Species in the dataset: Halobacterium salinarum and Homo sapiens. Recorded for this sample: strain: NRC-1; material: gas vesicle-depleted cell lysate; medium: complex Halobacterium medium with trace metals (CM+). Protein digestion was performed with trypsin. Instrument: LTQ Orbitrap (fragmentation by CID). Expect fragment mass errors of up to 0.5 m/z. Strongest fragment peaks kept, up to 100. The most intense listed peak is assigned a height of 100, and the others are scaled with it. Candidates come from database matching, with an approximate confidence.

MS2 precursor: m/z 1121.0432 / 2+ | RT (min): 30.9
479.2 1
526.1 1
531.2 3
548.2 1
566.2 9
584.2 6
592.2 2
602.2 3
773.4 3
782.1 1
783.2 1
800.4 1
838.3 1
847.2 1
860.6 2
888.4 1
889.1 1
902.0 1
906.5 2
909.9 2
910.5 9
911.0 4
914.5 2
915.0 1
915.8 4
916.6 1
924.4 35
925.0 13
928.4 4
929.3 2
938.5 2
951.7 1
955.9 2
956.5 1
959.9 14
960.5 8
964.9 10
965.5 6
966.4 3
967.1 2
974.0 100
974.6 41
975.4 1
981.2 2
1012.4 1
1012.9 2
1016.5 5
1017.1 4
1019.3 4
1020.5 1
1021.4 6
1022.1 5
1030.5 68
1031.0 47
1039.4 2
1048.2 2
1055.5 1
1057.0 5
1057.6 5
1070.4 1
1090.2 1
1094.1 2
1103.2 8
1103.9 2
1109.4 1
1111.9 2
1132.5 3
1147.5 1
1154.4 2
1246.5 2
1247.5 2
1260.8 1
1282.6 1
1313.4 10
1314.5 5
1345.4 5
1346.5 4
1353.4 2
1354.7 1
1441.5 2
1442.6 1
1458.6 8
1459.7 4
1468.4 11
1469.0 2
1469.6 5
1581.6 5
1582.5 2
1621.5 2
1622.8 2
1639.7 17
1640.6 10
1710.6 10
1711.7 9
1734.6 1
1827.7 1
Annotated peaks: 974.0 = b19++ | 1030.5 = b20++ | 924.4 = b18++ | 1639.7 = y14 | 1468.4 = b15 | 1710.6 = b17 | 1313.4 = y11 | 964.9 = y17++ | 1640.6 = y14 isotope | 910.5 = b10-H2O | 1711.7 = b17 isotope | 584.2 = b7-H2O | 1314.5 = y11 isotope | 1581.6 = b16 | 1057.0 = y19++ | 928.4 = b10 | 531.2 = y4 | 773.4 = y6 | 602.2 = b7 | 1582.5 = b16 isotope | 1621.5 = y14-H2O | 1154.4 = b12 | 1353.4 = b14 | 929.3 = b10 isotope
Sequence: AGPSTGMPTKPEQADLEHVLY - 0.99
Modified residues: none | Theoretical neutral mass: 2240.0783 Da | Precursor mass error: -2.9 ppm | Bonds covered: 12 of 20 | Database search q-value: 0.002 | Specificity: one end was not made by the enzyme | Residues whose order the peaks leave open: A1-G2, P3-S4, T5-M7, P8-K10, P11-E12, Q13-A14